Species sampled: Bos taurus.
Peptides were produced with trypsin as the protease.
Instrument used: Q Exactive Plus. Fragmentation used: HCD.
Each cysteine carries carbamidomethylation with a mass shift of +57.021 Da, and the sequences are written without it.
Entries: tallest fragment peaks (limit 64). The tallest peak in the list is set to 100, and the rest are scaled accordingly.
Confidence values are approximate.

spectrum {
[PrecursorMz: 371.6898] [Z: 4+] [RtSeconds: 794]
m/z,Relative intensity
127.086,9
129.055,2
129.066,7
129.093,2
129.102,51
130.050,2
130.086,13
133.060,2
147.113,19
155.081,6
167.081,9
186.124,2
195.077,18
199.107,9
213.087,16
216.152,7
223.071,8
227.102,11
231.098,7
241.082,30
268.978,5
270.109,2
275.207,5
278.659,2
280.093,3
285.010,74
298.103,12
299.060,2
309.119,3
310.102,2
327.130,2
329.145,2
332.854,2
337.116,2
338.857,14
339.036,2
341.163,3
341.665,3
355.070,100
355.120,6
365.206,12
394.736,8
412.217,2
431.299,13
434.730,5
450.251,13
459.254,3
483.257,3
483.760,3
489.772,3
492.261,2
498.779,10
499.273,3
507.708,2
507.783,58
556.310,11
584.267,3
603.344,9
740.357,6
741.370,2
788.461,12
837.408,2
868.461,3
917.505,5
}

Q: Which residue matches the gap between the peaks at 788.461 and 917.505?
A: gap=129.044; residue=glutamate (E); residue mass=129.043

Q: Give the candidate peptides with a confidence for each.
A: EEGGPPEGKGDGVKK
Confidence: 99%
Runners-up: none

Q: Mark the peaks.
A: 129.10 -> y1-H2O, 130.09 -> y1-NH3, 147.11 -> y1, 216.15 -> y4^2+, 231.10 -> a2, 241.08 -> b2-H2O, 275.21 -> y2, 298.10 -> b3-H2O, 329.15 -> internal GDGV, 338.86 -> y10^3+, 355.12 -> b4-H2O, 394.74 -> y8^2+, 412.22 -> internal PEGK, 431.30 -> y4, 450.25 -> y9-H2O^2+, 459.25 -> y9^2+, 498.78 -> y10-H2O^2+, 499.27 -> y10-NH3^2+, 507.78 -> y10^2+, 556.31 -> y11^2+, 584.27 -> internal PEGKGD, 603.34 -> y6, 788.46 -> y8, 917.51 -> y9

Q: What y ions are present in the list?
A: y1, y2, y4, y6, y8, y9, y10 and y11.

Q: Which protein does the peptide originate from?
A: Filensin (BFSP1, Q06002), residues 585 to 599.